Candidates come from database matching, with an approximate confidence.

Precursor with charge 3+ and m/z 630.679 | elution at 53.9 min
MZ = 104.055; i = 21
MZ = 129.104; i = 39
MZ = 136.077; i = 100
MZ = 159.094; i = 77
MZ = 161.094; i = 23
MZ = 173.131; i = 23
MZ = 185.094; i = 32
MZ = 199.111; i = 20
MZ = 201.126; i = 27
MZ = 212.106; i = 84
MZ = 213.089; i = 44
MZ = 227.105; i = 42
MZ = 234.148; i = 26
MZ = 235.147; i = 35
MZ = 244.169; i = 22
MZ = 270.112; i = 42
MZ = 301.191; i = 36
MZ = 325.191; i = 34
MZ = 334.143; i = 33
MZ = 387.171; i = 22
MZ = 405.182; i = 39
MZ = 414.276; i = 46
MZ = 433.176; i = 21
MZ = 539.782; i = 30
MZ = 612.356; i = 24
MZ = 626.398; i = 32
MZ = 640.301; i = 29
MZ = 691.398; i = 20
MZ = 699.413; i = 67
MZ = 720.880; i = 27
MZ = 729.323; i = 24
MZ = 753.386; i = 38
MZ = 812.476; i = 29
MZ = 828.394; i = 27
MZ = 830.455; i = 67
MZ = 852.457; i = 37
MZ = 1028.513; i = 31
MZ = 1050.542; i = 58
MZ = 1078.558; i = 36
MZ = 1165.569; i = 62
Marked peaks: 640.301 [y5]; 753.386 [y6 +L]; 852.457 [y7 +V]; 1078.558 [y9 +PE]; 539.782 [y9^2]; 201.126 [b2 +SI]; 626.398 [b6]; 812.476 [b7 +W]; 129.104 [y1-H2O]; 173.131 [a2]; 136.077 [imm Y]; 159.094 [imm W]
Top hit: SIKPSIWPEVLTDNYK (highly likely, 90%)
Modifications: none | Calculated monoisotopic mass: 1888.9935 Da | Explained intensity: 33% | Measured neutral mass: 1889.015 Da | Order taken from the database: S1-I2, K3-I6, P8-E9, T12-K16

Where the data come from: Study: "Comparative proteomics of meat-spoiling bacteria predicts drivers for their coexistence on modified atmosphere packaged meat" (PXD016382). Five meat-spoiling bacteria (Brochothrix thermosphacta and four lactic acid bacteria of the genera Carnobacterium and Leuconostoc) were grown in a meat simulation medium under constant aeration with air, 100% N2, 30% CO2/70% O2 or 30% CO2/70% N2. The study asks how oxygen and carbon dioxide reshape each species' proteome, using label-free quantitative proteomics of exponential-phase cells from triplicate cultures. Recorded for this sample: material: bacterial cells; medium: meat simulation medium; time: exponential growth phase. The protease used was trypsin. The instrument was Q Exactive HF-X, and the fragmentation method was HCD.